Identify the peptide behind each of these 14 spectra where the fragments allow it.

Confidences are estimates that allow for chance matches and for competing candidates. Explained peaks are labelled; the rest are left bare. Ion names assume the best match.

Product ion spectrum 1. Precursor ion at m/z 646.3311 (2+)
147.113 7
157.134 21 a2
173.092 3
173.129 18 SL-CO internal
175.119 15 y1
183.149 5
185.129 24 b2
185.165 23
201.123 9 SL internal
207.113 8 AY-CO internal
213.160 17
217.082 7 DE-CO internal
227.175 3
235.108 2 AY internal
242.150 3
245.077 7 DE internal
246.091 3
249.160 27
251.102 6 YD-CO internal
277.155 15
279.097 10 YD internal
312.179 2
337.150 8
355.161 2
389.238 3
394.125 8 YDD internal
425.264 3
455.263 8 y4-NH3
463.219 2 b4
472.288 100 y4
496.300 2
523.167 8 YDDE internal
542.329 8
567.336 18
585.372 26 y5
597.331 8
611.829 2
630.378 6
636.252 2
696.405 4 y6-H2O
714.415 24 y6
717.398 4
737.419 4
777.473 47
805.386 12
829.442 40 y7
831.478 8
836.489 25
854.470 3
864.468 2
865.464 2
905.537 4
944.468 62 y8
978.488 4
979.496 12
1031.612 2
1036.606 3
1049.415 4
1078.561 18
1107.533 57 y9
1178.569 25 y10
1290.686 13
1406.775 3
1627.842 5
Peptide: LAYDDEIPSLR
Conf.: 99%
Calculated mass: 1290.6456 Da
Precursor mass error: +1.6 ppm
Intensity explained: 59%
Bond coverage: 8 of 10
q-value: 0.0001
Residues whose order the peaks leave open: P8-L10

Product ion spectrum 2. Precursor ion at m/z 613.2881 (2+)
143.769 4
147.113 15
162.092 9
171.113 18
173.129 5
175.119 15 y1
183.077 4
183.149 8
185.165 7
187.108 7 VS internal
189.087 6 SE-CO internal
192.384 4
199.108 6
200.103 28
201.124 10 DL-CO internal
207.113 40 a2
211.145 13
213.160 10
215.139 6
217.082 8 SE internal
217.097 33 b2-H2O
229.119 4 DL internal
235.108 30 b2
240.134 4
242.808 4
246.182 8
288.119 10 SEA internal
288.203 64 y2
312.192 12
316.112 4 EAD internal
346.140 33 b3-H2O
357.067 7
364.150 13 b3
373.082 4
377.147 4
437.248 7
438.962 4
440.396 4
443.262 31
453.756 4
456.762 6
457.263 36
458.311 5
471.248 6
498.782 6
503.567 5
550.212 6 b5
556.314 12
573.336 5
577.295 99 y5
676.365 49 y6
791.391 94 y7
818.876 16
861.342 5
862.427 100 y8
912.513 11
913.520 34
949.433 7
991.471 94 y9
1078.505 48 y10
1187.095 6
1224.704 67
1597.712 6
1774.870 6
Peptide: FSEADVSSDLR
Conf.: 99%
Calculated mass: 1224.5622 Da
Precursor mass error: -0.5 ppm
Intensity explained: 62%
Bond coverage: 8 of 10
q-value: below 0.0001
Residues whose order the peaks leave open: S7-D9

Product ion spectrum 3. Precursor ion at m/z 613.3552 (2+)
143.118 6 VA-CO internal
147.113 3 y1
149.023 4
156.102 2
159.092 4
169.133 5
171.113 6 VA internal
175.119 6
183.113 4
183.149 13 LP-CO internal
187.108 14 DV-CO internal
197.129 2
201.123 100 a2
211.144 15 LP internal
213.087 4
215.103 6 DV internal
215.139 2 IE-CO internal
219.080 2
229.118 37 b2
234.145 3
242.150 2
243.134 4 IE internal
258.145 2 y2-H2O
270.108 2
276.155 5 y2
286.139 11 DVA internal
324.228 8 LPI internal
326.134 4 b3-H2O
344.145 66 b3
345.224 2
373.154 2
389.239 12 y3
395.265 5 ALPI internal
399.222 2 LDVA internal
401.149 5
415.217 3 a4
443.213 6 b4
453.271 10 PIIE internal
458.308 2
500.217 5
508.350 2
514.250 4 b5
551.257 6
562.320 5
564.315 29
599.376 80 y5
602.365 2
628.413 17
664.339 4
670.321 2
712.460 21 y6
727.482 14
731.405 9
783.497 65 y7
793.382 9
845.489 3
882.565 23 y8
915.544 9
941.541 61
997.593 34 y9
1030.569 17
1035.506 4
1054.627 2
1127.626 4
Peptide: DLDVALPIIEK
Conf.: 99%
Calculated mass: 1224.6966 Da
Precursor mass error: -0.6 ppm
Intensity explained: 69%
Bond coverage: 8 of 10
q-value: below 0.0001
Residues whose order the peaks leave open: D1-L2, P7-I8

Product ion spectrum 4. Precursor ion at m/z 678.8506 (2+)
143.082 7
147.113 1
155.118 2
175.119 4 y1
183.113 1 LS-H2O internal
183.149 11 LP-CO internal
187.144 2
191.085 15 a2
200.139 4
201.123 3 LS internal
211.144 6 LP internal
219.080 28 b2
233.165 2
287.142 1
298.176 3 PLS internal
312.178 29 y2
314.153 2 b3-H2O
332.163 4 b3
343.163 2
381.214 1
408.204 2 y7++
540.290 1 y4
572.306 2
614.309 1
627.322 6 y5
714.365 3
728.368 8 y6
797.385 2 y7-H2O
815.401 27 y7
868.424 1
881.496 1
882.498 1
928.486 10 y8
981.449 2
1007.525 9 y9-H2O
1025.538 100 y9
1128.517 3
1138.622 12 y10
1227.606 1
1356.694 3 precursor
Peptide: SMLPLSTSLDHR
Conf.: 99%
Calculated mass: 1355.6867 Da
Precursor mass error: -0.1 ppm
Intensity explained: 88%
Bond coverage: 9 of 11
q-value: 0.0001
Residues whose order the peaks leave open: S1-M2, L9-D10

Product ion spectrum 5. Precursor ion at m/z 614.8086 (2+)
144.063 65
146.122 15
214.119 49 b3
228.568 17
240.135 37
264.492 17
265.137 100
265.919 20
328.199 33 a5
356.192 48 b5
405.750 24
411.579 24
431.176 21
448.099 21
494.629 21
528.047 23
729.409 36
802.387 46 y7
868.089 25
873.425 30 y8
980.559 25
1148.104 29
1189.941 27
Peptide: AAAAAAAAQM[Oxidation]HTK
Conf.: 90%
Calculated mass: 1227.6030 Da
Precursor mass error: -0.3 ppm
Intensity explained: 27%
Bond coverage: 3 of 12
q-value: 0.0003
Residues whose order the peaks leave open: A7-K13

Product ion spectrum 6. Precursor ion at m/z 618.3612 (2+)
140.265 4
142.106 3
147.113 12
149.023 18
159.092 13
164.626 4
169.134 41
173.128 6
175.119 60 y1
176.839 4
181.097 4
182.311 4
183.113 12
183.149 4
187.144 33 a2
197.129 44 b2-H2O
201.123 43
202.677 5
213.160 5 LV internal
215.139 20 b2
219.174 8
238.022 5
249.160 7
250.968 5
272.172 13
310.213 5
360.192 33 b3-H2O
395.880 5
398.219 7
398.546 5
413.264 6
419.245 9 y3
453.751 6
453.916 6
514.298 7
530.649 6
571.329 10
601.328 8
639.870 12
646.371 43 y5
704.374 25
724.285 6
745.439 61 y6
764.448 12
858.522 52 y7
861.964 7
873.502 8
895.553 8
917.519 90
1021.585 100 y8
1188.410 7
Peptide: LTYLVNLLMR
Conf.: 99%
Calculated mass: 1234.7108 Da
Precursor mass error: -2.4 ppm
Intensity explained: 50%
Bond coverage: 6 of 9
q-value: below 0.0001
Residues whose order the peaks leave open: L1-T2, N6-L7, L8-M9

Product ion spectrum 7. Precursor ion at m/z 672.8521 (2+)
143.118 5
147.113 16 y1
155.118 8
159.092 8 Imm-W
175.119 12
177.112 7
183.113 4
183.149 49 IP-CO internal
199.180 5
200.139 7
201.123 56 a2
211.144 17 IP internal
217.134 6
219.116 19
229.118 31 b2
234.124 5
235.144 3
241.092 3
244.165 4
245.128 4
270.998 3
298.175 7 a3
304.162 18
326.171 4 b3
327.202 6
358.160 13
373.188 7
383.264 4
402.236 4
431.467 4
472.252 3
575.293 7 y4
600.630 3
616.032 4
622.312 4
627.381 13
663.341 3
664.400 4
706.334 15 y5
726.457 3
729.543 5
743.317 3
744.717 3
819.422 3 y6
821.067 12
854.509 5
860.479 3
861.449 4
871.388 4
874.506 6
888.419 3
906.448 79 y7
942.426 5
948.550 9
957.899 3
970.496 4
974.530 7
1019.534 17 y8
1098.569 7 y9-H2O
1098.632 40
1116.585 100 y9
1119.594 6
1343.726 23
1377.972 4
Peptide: DIPLSLMNQWK
Conf.: 99%
Calculated mass: 1343.6908 Da
Precursor mass error: -0.8 ppm
Intensity explained: 56%
Bond coverage: 7 of 10
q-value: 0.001
Residues whose order the peaks leave open: D1-I2, N8-W10

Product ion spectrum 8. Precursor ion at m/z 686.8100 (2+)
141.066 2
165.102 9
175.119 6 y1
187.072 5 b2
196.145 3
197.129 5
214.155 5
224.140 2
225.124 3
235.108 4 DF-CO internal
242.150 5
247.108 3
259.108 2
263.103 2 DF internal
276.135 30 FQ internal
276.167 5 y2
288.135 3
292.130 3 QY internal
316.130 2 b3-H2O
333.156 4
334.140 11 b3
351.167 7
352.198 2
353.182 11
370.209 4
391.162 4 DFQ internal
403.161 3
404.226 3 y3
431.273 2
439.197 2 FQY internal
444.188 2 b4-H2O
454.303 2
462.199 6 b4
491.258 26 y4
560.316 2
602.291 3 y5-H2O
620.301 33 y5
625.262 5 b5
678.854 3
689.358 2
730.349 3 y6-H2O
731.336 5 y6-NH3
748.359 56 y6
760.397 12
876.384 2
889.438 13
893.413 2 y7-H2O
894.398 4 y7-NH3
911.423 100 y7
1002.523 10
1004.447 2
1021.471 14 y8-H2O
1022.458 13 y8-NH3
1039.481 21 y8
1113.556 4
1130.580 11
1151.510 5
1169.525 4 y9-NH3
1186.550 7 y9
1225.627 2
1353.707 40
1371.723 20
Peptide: ADFQYQESQTR
Conf.: 99%
Calculated mass: 1371.6055 Da
Precursor mass error: -0.0 ppm
Intensity explained: 65%
Bond coverage: 9 of 10
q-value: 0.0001
Residues whose order the peaks leave open: A1-D2

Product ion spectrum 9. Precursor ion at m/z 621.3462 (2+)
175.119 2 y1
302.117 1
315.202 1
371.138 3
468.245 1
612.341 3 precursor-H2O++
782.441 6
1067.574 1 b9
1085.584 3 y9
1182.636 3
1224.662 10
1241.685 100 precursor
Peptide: RPEEEVLTLR
Conf.: 60%

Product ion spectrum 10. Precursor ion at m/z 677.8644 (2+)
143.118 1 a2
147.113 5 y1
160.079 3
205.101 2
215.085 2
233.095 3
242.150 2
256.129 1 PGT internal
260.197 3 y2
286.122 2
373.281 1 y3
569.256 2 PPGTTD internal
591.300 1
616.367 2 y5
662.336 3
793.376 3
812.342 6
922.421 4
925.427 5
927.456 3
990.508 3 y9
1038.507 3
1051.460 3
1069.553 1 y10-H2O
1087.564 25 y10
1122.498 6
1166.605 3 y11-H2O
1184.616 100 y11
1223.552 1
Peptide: GLPPGTTDQDLIK
Conf.: 99%
Calculated mass: 1353.7140 Da
Precursor mass error: +0.2 ppm
Intensity explained: 74%
Bond coverage: 7 of 12
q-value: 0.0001
Residues whose order the peaks leave open: G1-L2, G5-D8, Q9-D10

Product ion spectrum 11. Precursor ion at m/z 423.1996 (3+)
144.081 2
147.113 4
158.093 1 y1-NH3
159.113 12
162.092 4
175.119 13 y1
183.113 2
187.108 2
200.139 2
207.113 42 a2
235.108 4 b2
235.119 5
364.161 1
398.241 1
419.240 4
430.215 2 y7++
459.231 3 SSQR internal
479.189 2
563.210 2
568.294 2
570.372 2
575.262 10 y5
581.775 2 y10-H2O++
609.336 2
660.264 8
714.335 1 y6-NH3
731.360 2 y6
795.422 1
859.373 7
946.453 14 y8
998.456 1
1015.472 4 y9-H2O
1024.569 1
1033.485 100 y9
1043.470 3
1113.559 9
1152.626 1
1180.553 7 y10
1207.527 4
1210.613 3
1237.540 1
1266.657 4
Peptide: SFSSQRPGMDR
Conf.: 99%
Calculated mass: 1266.5775 Da
Precursor mass error: -0.4 ppm
Intensity explained: 68%
Bond coverage: 7 of 10
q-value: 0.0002
Residues whose order the peaks leave open: P7-D10

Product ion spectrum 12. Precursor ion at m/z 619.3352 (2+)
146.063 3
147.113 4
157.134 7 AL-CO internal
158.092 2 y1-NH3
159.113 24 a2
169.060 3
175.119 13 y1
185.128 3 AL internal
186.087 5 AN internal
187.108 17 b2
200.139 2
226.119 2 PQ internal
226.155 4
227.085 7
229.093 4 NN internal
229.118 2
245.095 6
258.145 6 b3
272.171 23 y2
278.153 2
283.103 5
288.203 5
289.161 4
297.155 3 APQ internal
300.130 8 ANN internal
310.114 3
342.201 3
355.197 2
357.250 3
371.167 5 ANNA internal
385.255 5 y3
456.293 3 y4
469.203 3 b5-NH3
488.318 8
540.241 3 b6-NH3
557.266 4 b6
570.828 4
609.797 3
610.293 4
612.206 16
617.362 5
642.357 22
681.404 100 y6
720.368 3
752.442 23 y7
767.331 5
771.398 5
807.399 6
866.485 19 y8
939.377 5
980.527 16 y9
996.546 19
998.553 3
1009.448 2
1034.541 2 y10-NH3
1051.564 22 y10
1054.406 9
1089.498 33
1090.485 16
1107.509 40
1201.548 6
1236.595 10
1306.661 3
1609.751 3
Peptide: SVANNAPQALPR
Conf.: 99%
Calculated mass: 1236.6575 Da
Precursor mass error: -1.3 ppm
Intensity explained: 53%
Bond coverage: 9 of 11
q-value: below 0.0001
Residues whose order the peaks leave open: S1-V2, P7-Q8

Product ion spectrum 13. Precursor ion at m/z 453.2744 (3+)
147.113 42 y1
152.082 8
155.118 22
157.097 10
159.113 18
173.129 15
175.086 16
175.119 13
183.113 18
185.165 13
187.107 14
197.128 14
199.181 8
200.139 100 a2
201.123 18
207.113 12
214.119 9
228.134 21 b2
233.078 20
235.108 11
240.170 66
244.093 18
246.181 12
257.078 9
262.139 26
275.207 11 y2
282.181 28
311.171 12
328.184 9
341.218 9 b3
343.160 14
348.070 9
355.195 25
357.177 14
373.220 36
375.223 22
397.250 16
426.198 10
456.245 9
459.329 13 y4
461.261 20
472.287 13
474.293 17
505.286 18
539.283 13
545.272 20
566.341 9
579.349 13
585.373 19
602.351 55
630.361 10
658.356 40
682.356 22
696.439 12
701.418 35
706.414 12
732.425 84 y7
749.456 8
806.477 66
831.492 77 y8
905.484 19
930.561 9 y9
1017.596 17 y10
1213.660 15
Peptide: NILSVVGTDALKK
Conf.: 99%
Calculated mass: 1356.7977 Da
Precursor mass error: +2.7 ppm
Intensity explained: 27%
Bond coverage: 8 of 12
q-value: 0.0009
Residues whose order the peaks leave open: N1-I2, G7-D9, A10-L11

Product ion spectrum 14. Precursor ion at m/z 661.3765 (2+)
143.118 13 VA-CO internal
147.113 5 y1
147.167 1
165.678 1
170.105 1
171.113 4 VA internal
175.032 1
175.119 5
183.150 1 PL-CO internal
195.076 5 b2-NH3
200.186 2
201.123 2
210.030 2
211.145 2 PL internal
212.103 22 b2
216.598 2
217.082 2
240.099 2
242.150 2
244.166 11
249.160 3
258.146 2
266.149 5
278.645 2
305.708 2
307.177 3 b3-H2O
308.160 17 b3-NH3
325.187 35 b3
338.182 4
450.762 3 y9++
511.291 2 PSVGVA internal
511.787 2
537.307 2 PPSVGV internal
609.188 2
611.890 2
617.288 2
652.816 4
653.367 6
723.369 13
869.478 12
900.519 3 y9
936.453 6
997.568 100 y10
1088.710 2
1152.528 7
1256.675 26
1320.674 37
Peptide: NPLPPSVGVADKK
Conf.: 90%
Calculated mass: 1320.7402 Da
Precursor mass error: -1.3 ppm
Intensity explained: 56%
Bond coverage: 4 of 12
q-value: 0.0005
Residues whose order the peaks leave open: N1-P2, P5-K12

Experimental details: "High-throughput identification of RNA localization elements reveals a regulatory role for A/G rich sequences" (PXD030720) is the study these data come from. The origin of the sample is Mus musculus. For digestion, trypsin was used. The mass spectrometer was Q Exactive HF. The peak lists were processed by MaxQuant, which moves fragments of known charge to their 1+ m/z.